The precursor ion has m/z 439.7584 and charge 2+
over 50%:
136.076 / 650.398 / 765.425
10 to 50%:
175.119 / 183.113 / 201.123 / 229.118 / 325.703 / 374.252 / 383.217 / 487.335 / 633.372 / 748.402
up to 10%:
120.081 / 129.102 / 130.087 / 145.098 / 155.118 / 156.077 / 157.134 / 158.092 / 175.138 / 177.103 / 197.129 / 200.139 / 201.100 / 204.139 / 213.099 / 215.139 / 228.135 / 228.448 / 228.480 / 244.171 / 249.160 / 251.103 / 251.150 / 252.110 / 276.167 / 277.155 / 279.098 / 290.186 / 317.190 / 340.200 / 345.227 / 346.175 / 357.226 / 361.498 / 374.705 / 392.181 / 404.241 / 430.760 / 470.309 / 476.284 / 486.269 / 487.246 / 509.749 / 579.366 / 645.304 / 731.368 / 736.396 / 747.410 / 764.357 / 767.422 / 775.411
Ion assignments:
imm Y	136.076
y1-NH3	158.092
y1	175.119
int AK	200.139
a2	201.123
b2	229.118
y4++	244.171
int DY-CO	251.103
int DY	279.098
y5-NH3++	317.190
y5++	325.703
y6-NH3++	374.705
y6++	383.217
b3	392.181
y4-NH3	470.309
int YAKL	476.284
y4	487.335
y5-NH3	633.372
y5	650.398
y6-H2O	747.410
y6-NH3	748.402
y6	765.425
Top candidate: LDYAKLR
Assignment confidence: 45%
Alternative assignments: IDYAKLR 45%

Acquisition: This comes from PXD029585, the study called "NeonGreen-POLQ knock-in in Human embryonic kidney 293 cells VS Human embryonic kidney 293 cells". The sample analysed here came from Homo sapiens. Sample details: strain: HEK-293T; material: nuclear extract; extract: mNeonGreen-Trap immunoprecipitation. Proteolysis: trypsin. The instrument was Orbitrap Exploris 480, and the fragmentation method was HCD.